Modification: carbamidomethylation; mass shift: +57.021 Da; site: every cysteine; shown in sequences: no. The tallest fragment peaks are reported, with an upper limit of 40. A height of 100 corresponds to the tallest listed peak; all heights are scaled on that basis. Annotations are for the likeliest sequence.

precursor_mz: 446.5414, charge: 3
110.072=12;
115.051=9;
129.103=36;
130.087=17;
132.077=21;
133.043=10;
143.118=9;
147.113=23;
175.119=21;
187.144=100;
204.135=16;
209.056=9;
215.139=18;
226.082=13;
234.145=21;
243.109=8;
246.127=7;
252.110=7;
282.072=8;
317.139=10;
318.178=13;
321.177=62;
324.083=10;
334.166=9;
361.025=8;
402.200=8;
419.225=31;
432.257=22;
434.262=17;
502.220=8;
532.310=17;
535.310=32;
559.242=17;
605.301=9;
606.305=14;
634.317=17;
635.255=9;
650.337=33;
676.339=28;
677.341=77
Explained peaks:
- y1 +K, 147.113
- y2 +G, 204.135
- y3 +N, 318.178
- y4 +T, 419.225
- y5 +I, 532.310
- b2 +RC, 317.139
- b4 +QG, 502.220
- b5 +G, 559.242
- y1-H2O, 129.103
- y1-NH3, 130.087
- y4-NH3, 402.200
- imm C(cam), 133.043
Best match: RCQGGSCITNGK [0.99]
Mods: only the fixed ones
Molecular formula: C50H88N20O19S2
Monoisotopic mass: 1336.5976 Da
Precursor mass error: +3.6 ppm
Bonds covered: 8 of 11
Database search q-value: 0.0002

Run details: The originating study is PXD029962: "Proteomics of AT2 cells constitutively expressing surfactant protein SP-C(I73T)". Derived from Mus musculus. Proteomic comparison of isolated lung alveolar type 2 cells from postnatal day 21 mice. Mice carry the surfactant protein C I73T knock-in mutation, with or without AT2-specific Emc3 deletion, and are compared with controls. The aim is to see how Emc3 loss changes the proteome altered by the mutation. Cleaved with trypsin. MS instrument: Q Exactive HF | fragmentation: HCD.